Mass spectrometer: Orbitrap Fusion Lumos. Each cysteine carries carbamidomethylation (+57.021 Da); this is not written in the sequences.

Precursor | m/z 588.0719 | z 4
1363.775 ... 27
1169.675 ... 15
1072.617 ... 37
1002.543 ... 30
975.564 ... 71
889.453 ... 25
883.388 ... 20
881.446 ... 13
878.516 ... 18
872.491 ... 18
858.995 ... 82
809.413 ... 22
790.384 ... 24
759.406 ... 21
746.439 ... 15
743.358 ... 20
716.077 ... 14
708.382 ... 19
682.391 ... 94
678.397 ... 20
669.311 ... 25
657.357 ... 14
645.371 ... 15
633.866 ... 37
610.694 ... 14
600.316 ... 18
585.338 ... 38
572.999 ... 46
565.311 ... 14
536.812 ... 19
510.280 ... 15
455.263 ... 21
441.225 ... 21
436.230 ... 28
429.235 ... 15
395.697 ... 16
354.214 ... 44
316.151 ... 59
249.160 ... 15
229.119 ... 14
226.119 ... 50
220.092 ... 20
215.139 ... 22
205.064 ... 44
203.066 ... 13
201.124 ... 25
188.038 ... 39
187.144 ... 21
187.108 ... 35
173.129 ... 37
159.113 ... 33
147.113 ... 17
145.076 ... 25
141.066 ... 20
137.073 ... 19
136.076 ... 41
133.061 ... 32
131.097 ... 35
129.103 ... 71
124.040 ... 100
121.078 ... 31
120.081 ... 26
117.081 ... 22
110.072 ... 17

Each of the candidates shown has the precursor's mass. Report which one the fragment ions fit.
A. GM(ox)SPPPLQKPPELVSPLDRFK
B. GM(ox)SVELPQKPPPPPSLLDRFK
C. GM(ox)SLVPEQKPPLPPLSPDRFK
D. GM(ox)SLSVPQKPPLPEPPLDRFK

B, GM(ox)SVELPQKPPPPPSLLDRFK.

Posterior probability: 0.99
What each peak is:
imm(F)	120.081
y1-H2O	129.103
b2-CH4SO	141.066
y1	147.113
b2	205.064
internal SVE	316.151
internal PQK	354.214
internal SVEL	429.235
y12+++	455.263
y9++	536.812
y4	565.311
y15+++	572.999
y10++	585.338
y16+++	610.694
y11++	633.866
internal PQKPPP	645.371
y5	678.397
y12++	682.391
y13++	746.439
y15++	858.995
y7	878.516
y8	975.564
y9	1072.617
y10	1169.675
y12	1363.775